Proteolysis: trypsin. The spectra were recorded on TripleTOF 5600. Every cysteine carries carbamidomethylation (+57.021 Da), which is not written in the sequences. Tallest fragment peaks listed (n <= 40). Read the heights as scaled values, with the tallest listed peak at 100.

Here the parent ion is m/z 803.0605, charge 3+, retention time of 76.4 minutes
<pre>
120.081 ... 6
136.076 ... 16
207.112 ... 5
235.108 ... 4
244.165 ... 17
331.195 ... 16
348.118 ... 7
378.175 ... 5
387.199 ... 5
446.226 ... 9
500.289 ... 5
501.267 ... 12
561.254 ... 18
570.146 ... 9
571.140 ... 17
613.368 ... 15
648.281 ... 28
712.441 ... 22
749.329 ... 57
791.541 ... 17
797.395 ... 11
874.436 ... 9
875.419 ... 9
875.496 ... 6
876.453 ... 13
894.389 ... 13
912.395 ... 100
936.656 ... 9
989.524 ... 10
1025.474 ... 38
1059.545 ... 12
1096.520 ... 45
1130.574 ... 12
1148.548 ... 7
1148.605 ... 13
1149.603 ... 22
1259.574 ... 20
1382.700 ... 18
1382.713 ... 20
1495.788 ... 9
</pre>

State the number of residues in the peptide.
The peptide is 22 residues long.

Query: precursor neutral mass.
Using (m/z − 1.00728) × 3, the mass is 2406.160 Da.

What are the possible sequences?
{"KNGSIIVYDSAYAIYTSDDSPK": "firm"}

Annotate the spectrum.
136.076 -> immonium Y, 207.112 -> int(AY-CO), 235.108 -> int(AY), 244.165 -> y2, 331.195 -> y3, 387.199 -> b4, 446.226 -> y4, 500.289 -> b5, 561.254 -> y5, 613.368 -> b6, 648.281 -> y6, 712.441 -> b7, 749.329 -> y7, 797.395 -> prec-NH3+++, 875.496 -> b8, 894.389 -> y8-H2O, 912.395 -> y8, 1025.474 -> y9, 1059.545 -> b10-H2O, 1096.520 -> y10, 1130.574 -> b11-H2O, 1148.605 -> b11, 1259.574 -> y11, 1382.700 -> b13, 1495.788 -> b14

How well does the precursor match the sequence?
We calculate m/z 803.0603, so the error is +0.2 ppm.

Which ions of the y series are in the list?
y2, y3, y4, y5, y6, y7, y8, y9, y10 and y11.

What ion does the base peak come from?
m/z 912.395 represents y8, namely the last 8 residues (YTSDDSPK), charge 1+.